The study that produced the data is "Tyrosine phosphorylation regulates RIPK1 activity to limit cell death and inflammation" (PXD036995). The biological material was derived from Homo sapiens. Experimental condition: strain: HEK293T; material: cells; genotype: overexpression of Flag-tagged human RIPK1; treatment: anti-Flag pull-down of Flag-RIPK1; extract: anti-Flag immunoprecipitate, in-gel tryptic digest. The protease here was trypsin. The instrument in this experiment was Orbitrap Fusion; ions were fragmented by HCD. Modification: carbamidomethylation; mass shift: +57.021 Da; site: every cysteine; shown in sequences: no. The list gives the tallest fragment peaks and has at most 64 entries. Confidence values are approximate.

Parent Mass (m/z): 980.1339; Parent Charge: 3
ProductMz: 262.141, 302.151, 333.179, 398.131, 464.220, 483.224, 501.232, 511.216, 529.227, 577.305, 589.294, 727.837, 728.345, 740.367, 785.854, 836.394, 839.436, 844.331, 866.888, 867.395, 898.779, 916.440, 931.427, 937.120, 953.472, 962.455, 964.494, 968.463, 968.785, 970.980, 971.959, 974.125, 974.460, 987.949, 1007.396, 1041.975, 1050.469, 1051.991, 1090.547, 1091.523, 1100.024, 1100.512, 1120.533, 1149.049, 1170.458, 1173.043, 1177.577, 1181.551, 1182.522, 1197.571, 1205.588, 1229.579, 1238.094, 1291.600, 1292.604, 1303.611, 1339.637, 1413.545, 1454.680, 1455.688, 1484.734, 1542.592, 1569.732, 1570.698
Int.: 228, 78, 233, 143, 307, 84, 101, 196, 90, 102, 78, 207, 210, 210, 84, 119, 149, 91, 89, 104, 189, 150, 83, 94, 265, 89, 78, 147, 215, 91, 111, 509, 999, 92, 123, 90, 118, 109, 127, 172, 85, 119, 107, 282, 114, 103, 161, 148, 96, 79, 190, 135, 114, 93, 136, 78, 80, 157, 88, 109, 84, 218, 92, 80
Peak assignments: 262.14 (y2 +DK), 333.18 (y3 +A), 464.22 (y4 +M), 577.31 (y5 +I), 740.37 (y6 +Y), 839.44 (y7 +V), 953.47 (y8 +N), 1090.55 (y9 +H), 1177.58 (y10 +S), 589.29 (y10^2), 1291.60 (y11 +N), 1454.68 (y12 +Y), 727.84 (y12^2), 1569.73 (y13 +N[+0.9840]), 866.89 (y14^2 +Y), 931.43 (y15^2 +E), 987.95 (y16^2 +L), 1051.99 (y17^2 +K), 1120.53 (y18^2 +H), 1149.05 (y19^2 +G), 1205.59 (y20^2 +L), 898.78 (y23^3 +GNI), 937.12 (y24^3 +D), 529.23 (b5), 836.39 (b8 +LGH), 964.49 (b9 +K), 1484.73 (b13), 1050.47 (b18^2), 1100.02 (b19^2 +V), 1181.55 (b20^2 +Y), 1238.09 (b21^2 +I), 1303.61 (b22^2 +M), 398.13 (b4-H2O), 511.22 (b5-H2O), 1041.98 (b18-NH3^2), 1173.04 (b20-NH3^2), 1229.58 (b21-NH3^2), 501.23 (a5), 974.13 (parent-H2O^3), 974.46 (parent-NH3^3), 728.35 (y12^2+i), 867.40 (y14^2+i), 1292.60 (y11+i), 1455.69 (y12+i)
Putative peptide: EDGNILGHKLEYN[+0.9840]YNSHNVYIMADK
Reliability: 80%
Other candidates: EDGNILGHKLEYNYN[+0.9840]SHNVYIMADK, 20%
Localization is not certain.
Protein: Green fluorescent protein (GFP, P42212) | Protein's organism: Aequorea victoria | Precursor neutral mass: 2937.380 Da